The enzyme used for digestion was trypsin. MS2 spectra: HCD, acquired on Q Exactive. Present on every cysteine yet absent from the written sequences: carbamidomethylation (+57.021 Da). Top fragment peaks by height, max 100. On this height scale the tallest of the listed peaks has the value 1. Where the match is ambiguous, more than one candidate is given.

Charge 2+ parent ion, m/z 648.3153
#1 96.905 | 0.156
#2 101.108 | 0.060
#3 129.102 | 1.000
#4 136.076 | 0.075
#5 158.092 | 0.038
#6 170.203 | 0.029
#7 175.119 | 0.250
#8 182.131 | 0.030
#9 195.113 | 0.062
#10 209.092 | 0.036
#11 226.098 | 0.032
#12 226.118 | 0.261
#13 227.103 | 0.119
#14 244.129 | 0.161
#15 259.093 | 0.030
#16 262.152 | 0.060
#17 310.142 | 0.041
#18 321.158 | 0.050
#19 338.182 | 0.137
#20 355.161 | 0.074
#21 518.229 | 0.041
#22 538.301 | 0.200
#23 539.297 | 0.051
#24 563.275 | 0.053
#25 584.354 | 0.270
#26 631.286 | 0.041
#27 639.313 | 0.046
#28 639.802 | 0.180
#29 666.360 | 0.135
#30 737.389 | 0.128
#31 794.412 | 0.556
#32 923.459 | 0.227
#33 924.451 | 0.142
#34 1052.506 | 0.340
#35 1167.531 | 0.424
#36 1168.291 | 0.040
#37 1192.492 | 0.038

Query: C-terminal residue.
Arginine, i.e. R.

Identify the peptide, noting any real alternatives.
{"KDEEGAQSLYR": "firm, 99%"}

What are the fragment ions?
101.108 -> a1 | 136.076 -> Y immonium | 158.092 -> y1-NH3 | 175.119 -> y1 | 226.118 -> b2-H2O | 227.103 -> b2-NH3 | 244.129 -> b2 | 259.093 -> EE internal | 321.158 -> y2-NH3 | 338.182 -> y2 | 355.161 -> b3-H2O | 538.301 -> y4 | 639.313 -> p-H2O^2 | 639.802 -> p-NH3^2 | 666.360 -> y5 | 737.389 -> y6 | 794.412 -> y7 | 923.459 -> y8 | 1052.506 -> y9 | 1167.531 -> y10

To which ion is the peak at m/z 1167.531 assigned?
The m/z 1167.531 peak is y10, meaning the last 10 residues (DEEGAQSLYR), charge 1+.

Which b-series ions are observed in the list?
b2.

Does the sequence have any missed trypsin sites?
Yes; the enzyme missed 1, after K1.

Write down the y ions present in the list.
y1, y2, y4, y5, y6, y7, y8, y9 and y10.